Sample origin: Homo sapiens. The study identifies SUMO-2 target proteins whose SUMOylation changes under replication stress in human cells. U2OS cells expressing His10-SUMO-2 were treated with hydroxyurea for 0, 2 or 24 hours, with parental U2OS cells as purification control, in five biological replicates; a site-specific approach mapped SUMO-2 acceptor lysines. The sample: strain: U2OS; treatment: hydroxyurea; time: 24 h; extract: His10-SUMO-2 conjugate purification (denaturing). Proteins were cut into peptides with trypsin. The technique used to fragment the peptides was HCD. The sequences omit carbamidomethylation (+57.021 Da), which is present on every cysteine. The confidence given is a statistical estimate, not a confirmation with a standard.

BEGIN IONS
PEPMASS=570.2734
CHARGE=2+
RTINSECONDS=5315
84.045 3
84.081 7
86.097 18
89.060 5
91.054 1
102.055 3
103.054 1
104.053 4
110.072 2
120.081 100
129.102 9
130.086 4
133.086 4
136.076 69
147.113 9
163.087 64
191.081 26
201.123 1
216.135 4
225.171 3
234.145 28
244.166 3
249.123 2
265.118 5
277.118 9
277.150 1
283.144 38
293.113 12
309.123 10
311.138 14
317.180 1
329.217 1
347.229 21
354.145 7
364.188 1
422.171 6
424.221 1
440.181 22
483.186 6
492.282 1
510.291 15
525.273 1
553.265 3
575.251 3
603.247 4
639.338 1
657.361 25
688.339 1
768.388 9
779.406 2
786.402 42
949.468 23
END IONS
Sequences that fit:
1. [Carbamyl]-FYEFYLSK (near certain, 99%)
Precursor error: -1.1 ppm
Share of listed intensity explained: 93%
Bond coverage: 7 of 7
From protein: Zinc finger MYM-type protein 3 (ZMYM3, Q14202)
Location: 1299-1306
Taxon: Homo sapiens
Peak labels: [(84.05, "immonium E-H2O"), (84.08, "immonium K-NH3"), (86.10, "immonium L/I"), (102.06, "immonium E"), (120.08, "immonium F"), (129.10, "y1-H2O"), (130.09, "y1-NH3"), (136.08, "immonium Y"), (147.11, "y1"), (163.09, "a1"), (191.08, "b1"), (201.12, "LS internal"), (216.14, "y2-H2O"), (234.15, "y2"), (249.12, "EF-CO internal"), (265.12, "YE-CO internal"), (277.12, "EF internal"), (283.14, "FY-CO internal"), (293.11, "YE internal"), (311.14, "FY internal"), (329.22, "y3-H2O"), (347.23, "y3"), (354.15, "b2"), (364.19, "YLS internal"), (422.17, "YEF-H2O internal"), (424.22, "FYL internal"), (440.18, "YEF internal"), (483.19, "b3"), (492.28, "y4-H2O"), (510.29, "y4"), (553.27, "EFYL internal"), (603.25, "YEFY internal"), (657.36, "y5"), (768.39, "y6-H2O"), (786.40, "y6"), (949.47, "y7")]